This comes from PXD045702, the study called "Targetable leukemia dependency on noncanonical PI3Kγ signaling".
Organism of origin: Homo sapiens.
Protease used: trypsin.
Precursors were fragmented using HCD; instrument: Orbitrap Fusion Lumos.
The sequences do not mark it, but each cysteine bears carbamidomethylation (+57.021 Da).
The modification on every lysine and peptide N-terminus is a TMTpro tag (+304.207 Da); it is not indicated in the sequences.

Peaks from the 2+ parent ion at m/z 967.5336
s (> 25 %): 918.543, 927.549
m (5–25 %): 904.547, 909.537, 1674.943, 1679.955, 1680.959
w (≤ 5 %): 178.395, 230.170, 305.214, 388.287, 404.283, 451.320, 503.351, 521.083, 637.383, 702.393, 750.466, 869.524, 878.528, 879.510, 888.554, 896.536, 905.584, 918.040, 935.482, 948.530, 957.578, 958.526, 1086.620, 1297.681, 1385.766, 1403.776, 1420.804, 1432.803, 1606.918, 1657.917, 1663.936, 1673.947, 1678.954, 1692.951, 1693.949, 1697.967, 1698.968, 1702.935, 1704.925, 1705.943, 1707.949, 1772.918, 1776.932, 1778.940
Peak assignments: 305.214 = tag ion | 404.283 = b1 | 451.320 = y1 | 503.351 = b2 | 637.383 = y3 | 750.466 = y4 | 879.510 = y5 | 888.554 = b5 | 918.543 = p-H3PO4²⁺ | 948.530 = y6-H3PO4 | 957.578 = b6-H3PO4 | 958.526 = p-H2O²⁺ | 1086.620 = b7-H3PO4 | 1297.681 = b8 | 1385.766 = b10-H3PO4 | 1432.803 = y10-H3PO4
Best hit: VVTQRS(ph)EIGEK, 98%
Modifications: phosphorylation on S6 | Precursor error: -0.2 ppm | Backbone bonds with an ion: 7 of 10 | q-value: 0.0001 | Protein match: Centrosomal protein of 170 kDa (CEP170, Q5SW79) | Residues whose order the peaks leave open: T3-R5, G9-E10